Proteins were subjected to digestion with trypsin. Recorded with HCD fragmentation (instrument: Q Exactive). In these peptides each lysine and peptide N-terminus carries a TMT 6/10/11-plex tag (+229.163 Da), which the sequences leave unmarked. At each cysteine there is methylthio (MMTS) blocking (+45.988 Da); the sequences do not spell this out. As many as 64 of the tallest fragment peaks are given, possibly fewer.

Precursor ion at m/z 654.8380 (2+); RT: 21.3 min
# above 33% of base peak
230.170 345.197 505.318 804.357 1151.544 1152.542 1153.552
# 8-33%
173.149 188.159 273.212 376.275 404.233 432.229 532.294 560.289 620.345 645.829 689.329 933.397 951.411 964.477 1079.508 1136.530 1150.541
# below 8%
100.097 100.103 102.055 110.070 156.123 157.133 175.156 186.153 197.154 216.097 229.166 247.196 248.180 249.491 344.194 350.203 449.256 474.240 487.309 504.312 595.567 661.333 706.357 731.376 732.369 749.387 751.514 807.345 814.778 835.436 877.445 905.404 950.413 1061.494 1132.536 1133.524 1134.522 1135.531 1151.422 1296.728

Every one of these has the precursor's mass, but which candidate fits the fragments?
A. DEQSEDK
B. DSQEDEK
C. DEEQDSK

DSQEDEK, candidate B. Tally of matched b and y ions: 8 for A, 12 for B and 6 for C.

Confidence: 0.99
Fragment matches: E immonium at 102.055; int(SQ) at 216.097; cleaved tag at 230.170; b1 at 345.197; y1 at 376.275; a2 at 404.233; b2 at 432.229; y2-H2O at 487.309; y2 at 505.318; a3 at 532.294; b3 at 560.289; y3 at 620.345; p-H2O++ at 645.829; a4 at 661.333; b4 at 689.329; y4-H2O at 731.376; y4 at 749.387; b5 at 804.357; y5 at 877.445; a6 at 905.404; b6 at 933.397; y6 at 964.477